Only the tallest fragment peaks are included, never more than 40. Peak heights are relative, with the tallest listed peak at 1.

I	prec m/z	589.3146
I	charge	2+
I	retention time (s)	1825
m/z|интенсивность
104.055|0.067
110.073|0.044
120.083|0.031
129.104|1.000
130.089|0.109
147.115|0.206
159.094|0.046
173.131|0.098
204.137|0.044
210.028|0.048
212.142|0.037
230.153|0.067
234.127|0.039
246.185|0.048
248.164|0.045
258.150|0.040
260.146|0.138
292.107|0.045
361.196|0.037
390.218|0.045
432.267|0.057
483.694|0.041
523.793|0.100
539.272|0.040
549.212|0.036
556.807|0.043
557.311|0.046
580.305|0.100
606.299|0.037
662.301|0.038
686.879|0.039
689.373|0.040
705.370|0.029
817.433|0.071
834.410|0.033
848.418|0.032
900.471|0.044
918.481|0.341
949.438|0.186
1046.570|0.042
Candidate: MKTQQEWVK
Match confidence: confident
Mods: none
Calculated mass: 1176.5961 Da
Backbone bonds with an ion: 7 of 8
Order taken from the database: Q5-E6
Fragment annotation:
m/z 104.06: imm(M)
m/z 129.10: y1-H2O
m/z 130.09: y1-NH3
m/z 147.12: y1
m/z 159.09: imm(W)
m/z 246.19: y2
m/z 260.15: b2
m/z 361.20: b3
m/z 432.27: y3
m/z 523.79: y8++
m/z 580.31: precursor-H2O++
m/z 689.37: y5
m/z 817.43: y6
m/z 900.47: y7-H2O
m/z 918.48: y7
m/z 1046.57: y8
Looks chimeric with: TKDEVSEWGK (2+), giving y2 204.14, b2 230.15, y3 390.22, y5 606.30, y6 705.37, y7 834.41, y8 949.44

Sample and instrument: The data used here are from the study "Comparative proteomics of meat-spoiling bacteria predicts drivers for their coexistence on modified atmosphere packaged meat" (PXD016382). The sample was digested using trypsin. The spectra come from Q Exactive HF-X, and fragmentation was by HCD.